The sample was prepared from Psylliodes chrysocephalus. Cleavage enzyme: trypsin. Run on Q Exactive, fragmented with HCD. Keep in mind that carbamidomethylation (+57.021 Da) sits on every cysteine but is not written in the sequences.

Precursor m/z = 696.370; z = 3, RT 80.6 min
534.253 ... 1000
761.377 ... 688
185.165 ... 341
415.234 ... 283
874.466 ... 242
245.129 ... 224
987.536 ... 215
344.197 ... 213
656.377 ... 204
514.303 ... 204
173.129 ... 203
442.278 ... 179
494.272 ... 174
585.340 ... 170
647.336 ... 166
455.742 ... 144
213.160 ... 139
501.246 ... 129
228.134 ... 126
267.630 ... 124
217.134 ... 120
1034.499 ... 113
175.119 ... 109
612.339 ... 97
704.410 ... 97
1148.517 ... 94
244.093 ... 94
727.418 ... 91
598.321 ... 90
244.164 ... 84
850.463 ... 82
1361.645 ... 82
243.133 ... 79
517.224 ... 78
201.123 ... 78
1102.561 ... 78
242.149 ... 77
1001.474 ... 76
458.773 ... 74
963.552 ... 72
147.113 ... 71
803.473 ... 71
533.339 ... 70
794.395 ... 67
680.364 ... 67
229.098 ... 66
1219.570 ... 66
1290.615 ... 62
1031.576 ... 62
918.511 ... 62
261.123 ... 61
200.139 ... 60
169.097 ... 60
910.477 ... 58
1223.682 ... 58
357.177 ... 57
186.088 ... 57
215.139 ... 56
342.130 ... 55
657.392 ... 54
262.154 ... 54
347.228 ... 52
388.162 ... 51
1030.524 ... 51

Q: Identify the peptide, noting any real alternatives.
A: LVPFVAVAAANCINIPMMR, 99%

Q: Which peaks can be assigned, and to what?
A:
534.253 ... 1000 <y4>
761.377 ... 688 <y6>
185.165 ... 341 <a2>
415.234 ... 283 <internal PFVA>
874.466 ... 242 <y7>
245.129 ... 224 <?>
987.536 ... 215 <?>
344.197 ... 213 <internal VPF>
656.377 ... 204 <?>
514.303 ... 204 <internal PFVAV>
173.129 ... 203 <?>
442.278 ... 179 <?>
494.272 ... 174 <?>
585.340 ... 170 <internal PFVAVA>
647.336 ... 166 <y5>
455.742 ... 144 <?>
213.160 ... 139 <b2>
501.246 ... 129 <internal CINI>
228.134 ... 126 <?>
267.630 ... 124 <y4++>
217.134 ... 120 <?>
1034.499 ... 113 <y8>
175.119 ... 109 <y1>
612.339 ... 97 <?>
704.410 ... 97 <?>
1148.517 ... 94 <?>
244.093 ... 94 <?>
727.418 ... 91 <?>
598.321 ... 90 <?>
244.164 ... 84 <?>
850.463 ... 82 <?>
1361.645 ... 82 <y12>
243.133 ... 79 <?>
517.224 ... 78 <y4-NH3>
201.123 ... 78 <?>
1102.561 ... 78 <?>
242.149 ... 77 <internal AVA>
1001.474 ... 76 <?>
458.773 ... 74 <?>
963.552 ... 72 <?>
147.113 ... 71 <?>
803.473 ... 71 <?>
533.339 ... 70 <?>
794.395 ... 67 <?>
680.364 ... 67 <?>
229.098 ... 66 <?>
1219.570 ... 66 <y10>
1290.615 ... 62 <y11>
1031.576 ... 62 <?>
918.511 ... 62 <?>
261.123 ... 61 <?>
200.139 ... 60 <?>
169.097 ... 60 <?>
910.477 ... 58 <?>
1223.682 ... 58 <?>
357.177 ... 57 <?>
186.088 ... 57 <?>
215.139 ... 56 <?>
342.130 ... 55 <?>
657.392 ... 54 <?>
262.154 ... 54 <?>
347.228 ... 52 <?>
388.162 ... 51 <internal NCI>
1030.524 ... 51 <?>

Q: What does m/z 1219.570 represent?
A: The annotation at m/z 1219.570 is y10, which stands for the last 10 residues (ANCINIPMMR), charge 1+.

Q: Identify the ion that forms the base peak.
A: m/z 534.253 is y4: the last 4 residues (PMMR), charge 1+.

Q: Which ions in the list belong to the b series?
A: b2.